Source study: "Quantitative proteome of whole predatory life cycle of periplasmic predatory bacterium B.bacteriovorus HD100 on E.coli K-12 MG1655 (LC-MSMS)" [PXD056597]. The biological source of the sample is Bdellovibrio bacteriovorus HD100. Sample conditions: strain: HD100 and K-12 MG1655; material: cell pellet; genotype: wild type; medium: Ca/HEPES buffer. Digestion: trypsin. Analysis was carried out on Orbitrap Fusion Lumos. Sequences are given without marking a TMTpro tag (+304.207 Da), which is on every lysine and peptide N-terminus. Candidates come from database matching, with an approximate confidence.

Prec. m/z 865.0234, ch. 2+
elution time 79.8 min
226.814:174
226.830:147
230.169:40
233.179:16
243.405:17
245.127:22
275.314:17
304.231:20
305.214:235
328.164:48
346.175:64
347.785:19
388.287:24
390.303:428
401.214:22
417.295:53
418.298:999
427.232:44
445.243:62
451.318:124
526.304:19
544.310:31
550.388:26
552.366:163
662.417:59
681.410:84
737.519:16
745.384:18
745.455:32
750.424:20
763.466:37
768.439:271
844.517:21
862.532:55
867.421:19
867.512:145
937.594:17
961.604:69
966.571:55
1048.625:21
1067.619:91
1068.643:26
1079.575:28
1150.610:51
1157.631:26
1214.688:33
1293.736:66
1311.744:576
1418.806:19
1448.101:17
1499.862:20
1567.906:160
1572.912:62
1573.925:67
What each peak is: 451.318 y1 +K, 552.366 y2 +T, 681.410 y3 +E, 768.439 y4 +S, 867.512 y5 +V, 966.571 y6 +V, 1067.619 y7 +T, 1214.688 y8 +F, 1311.744 y9 +P, 418.298 b1 +I, 662.417 b3 +PF, 763.466 b4 +T, 862.532 b5 +V, 961.604 b6 +V, 1048.625 b7 +S, 750.424 y4-H2O, 1293.736 y9-H2O, 745.455 b4-H2O, 844.517 b5-H2O, 390.303 a1, 245.127 internal-PF, 328.164 internal-PFT-H2O, 346.175 internal-PFT, 445.243 internal-PFTV, 544.310 internal-PFTVV, 305.214 cleaved tag
Ranking:
  IPFTVVSETK (99%)
Calculated mass: 1728.0319 Da; Precursor mass error: +0.2 ppm; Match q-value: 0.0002; Taxon: Bdellovibrio bacteriovorus; Residues whose order the peaks leave open: none